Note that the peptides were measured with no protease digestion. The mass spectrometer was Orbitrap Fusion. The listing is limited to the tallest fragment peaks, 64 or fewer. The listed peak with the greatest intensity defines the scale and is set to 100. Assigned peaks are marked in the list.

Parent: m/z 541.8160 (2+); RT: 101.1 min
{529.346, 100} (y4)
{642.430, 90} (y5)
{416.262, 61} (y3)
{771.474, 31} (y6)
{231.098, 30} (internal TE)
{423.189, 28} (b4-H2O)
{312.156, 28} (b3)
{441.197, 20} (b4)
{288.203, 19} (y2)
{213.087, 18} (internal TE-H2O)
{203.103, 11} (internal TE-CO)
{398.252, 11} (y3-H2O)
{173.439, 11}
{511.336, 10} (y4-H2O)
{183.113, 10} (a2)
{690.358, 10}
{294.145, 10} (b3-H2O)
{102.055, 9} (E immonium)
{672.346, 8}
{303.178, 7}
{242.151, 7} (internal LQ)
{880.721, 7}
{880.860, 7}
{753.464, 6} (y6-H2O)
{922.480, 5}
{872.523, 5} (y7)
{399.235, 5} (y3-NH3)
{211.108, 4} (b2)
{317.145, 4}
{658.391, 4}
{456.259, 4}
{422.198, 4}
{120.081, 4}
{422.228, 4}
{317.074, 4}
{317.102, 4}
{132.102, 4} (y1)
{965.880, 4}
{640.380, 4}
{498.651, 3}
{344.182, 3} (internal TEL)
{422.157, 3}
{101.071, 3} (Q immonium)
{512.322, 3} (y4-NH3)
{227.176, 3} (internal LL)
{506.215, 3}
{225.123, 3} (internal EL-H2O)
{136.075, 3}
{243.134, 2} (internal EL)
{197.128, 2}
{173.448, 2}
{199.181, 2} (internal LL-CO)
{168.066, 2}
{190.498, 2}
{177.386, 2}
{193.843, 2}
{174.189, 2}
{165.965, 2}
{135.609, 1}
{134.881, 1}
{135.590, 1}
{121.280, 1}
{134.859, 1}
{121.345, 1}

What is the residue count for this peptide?
9 amino acid residues.

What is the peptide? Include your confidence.
#1 (-17.03)-QVTELLQRL (prob. 0.99)

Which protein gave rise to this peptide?
Signal transducer and activator of transcription 2 (STAT2, P52630), residues 303 to 311.

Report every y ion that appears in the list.
y1, y2, y3, y4, y5, y6 and y7.